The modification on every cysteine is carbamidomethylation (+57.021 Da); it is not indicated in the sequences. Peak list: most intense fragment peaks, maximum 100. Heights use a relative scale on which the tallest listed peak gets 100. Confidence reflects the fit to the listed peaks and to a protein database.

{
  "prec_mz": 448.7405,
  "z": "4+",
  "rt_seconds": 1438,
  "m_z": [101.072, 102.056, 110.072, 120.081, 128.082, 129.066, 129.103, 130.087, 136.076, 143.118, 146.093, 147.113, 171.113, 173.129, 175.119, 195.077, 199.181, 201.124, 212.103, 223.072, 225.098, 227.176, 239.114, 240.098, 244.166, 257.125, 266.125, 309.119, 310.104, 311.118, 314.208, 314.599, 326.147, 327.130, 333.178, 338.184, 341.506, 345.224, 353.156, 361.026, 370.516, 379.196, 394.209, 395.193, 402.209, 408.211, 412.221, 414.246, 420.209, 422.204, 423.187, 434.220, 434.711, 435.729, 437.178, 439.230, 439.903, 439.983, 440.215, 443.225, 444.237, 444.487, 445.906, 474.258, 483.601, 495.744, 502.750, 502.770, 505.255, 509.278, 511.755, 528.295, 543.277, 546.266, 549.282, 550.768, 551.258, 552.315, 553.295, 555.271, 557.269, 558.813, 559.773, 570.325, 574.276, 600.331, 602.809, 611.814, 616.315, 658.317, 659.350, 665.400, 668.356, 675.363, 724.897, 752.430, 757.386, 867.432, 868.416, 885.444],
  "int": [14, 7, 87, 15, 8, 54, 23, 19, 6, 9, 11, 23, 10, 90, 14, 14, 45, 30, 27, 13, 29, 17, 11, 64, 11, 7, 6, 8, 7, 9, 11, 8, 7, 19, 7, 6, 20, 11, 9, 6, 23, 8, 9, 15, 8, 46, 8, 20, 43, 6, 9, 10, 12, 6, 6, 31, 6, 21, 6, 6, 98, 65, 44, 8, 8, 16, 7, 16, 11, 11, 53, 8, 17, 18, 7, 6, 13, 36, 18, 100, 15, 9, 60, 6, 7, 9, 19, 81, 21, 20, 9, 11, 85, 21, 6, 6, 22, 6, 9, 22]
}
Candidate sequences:
  QQSLLLSHQVTHSGEK | 99%
Error: +3.0 ppm
Share of listed intensity explained: 73%
Source protein: Zinc finger protein 169 (ZNF169, Q14929)
Assigned peaks:
147.113 y1
333.178 y3
420.209 y4
557.269 y5
658.317 y6
757.386 y7
379.196 y7^2+
885.444 y8
443.225 y8^2+
511.755 y9^2+
341.506 y9^3+
555.271 y10^2+
370.516 y10^3+
611.814 y11^2+
408.211 y11^3+
668.356 y12^2+
445.906 y12^3+
724.897 y13^2+
483.601 y13^3+
257.125 b2
570.325 b5
549.282 b15^3+
129.103 y1-H2O
130.087 y1-NH3
867.432 y8-H2O
868.416 y8-NH3
434.220 y8-H2O^2+
434.711 y8-NH3^2+
502.750 y9-H2O^2+
546.266 y10-H2O^2+
602.809 y11-H2O^2+
659.350 y12-H2O^2+
239.114 b2-H2O
240.098 b2-NH3
326.147 b3-H2O
327.130 b3-NH3
439.230 b4-H2O
440.215 b4-NH3
552.315 b5-H2O
553.295 b5-NH3
665.400 b6-H2O
752.430 b7-H2O
509.278 b9-H2O^2+
558.813 b10-H2O^2+
101.072 a1
444.237 prec-H2O^4+
444.487 prec-NH3^4+
173.129 SL-CO internal
199.181 LL-CO internal
201.124 SL internal
225.098 SH internal
227.176 LL internal
266.125 HQ internal
314.208 SLL internal
338.184 LSH internal
353.156 SHQ internal
102.056 E immonium
110.072 H immonium

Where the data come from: Material from Homo sapiens was analysed. Sample conditions: strain: U2OS; material: cells; method: Q Exactive HF; fraction: F4. The sample was digested using trypsin. Acquired with HCD fragmentation.